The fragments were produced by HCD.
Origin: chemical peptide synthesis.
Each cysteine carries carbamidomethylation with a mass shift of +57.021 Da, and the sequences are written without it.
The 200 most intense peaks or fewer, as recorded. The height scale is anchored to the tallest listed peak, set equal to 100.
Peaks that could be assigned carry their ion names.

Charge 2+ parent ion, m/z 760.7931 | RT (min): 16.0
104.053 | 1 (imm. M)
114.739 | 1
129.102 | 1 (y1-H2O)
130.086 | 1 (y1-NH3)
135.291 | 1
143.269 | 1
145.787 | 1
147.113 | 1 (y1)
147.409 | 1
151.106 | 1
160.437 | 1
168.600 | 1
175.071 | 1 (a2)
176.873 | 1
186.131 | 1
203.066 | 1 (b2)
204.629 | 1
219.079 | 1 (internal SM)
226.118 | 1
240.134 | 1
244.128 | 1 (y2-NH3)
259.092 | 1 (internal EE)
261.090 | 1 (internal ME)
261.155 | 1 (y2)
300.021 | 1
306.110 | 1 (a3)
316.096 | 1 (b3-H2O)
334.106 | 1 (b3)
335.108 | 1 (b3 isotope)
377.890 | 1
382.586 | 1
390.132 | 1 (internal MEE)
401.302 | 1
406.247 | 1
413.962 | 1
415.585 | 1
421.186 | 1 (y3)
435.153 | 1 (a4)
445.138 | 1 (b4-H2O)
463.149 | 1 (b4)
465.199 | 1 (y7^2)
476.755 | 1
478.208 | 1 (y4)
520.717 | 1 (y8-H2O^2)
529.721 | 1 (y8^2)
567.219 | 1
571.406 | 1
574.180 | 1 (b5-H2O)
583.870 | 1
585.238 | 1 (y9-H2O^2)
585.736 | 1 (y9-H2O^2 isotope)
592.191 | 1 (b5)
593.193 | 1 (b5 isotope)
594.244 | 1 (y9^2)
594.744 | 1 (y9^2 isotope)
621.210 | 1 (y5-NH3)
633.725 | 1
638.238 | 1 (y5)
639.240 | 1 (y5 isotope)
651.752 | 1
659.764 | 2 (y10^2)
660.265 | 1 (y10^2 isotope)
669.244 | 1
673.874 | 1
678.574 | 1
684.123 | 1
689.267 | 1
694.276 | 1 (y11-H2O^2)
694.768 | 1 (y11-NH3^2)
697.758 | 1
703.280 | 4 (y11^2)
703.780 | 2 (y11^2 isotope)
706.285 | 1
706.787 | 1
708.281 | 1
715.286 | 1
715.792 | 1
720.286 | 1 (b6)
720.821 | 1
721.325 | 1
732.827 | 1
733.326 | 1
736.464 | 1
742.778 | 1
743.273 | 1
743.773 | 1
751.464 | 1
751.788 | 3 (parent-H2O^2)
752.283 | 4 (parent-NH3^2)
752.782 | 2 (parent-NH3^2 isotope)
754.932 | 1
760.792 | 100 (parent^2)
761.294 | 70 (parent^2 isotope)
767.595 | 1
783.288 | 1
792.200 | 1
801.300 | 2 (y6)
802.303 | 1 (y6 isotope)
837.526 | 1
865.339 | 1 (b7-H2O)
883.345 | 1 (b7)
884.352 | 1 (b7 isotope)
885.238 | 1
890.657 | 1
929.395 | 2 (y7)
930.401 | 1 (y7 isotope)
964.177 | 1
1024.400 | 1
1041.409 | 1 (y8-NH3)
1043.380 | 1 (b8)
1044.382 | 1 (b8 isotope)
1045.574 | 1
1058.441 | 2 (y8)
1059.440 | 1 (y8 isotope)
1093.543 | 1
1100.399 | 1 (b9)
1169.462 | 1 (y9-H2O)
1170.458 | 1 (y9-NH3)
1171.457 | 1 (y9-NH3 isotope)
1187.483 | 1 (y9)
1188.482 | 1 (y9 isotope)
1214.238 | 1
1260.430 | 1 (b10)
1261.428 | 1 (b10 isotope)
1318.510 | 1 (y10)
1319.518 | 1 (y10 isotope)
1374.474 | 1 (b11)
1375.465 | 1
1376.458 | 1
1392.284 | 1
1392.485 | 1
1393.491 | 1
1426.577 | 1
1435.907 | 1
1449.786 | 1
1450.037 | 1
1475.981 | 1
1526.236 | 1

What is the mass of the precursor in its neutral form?
Using (m/z − 1.00728) × 2, the mass is 1519.572 Da.

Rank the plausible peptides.
1. DSMEEKYCGCNK [0.99]

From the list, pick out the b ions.
b2, b3, b4, b5, b6, b7, b8, b9, b10 and b11.

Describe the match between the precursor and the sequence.
Expected m/z 760.7944; deviation -1.6 ppm.